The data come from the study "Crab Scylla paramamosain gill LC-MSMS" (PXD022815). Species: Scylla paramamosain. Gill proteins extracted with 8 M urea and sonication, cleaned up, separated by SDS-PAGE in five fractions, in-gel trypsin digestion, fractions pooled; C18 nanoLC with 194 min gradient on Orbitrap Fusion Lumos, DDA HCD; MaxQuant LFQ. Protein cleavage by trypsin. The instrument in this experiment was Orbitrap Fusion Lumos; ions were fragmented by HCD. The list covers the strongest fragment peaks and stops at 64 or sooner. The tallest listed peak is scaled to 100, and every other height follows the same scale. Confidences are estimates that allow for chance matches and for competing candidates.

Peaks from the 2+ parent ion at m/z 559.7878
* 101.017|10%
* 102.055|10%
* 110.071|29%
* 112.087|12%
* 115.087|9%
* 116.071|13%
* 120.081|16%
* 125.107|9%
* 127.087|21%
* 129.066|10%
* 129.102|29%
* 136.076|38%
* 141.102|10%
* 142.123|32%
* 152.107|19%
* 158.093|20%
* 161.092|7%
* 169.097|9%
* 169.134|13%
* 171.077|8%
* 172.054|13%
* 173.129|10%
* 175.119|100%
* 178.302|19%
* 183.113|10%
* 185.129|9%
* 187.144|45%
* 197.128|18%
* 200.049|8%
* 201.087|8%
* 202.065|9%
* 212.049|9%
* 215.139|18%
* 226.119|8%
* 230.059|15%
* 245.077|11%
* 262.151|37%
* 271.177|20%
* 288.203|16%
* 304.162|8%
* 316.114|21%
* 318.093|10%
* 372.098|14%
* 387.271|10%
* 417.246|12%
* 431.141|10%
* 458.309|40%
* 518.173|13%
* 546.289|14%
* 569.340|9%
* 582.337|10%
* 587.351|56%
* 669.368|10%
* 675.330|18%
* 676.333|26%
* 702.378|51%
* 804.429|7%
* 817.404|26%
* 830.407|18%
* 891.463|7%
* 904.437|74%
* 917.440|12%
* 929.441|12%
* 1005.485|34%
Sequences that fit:
1) LTSDDEAVLR	99%
Molecular formula: C46H79N13O19
Calculated monoisotopic mass: 1117.5615 Da
Share of listed intensity explained: 50%
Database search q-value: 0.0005
Protein: Calponin-homology (CH) domain-containing protein (O3P69_019218, A0AAW0SWZ8)
Measured neutral mass: 1117.561 Da
Order taken from the database: none
Identified fragments: 175.12 is y1, 288.20 is y2, 387.27 is y3, 458.31 is y4, 587.35 is y5, 702.38 is y6, 817.40 is y7, 904.44 is y8, 1005.49 is y9, 215.14 is b2, 158.09 is y1-NH3, 271.18 is y2-NH3, 569.34 is y5-H2O, 197.13 is b2-H2O, 187.14 is a2, 201.09 is EA internal, 245.08 is DE internal, 316.11 is DEA internal, 318.09 is SDD internal, 431.14 is DDEA internal, 102.06 is imm(E), 112.09 is imm(R-NH3)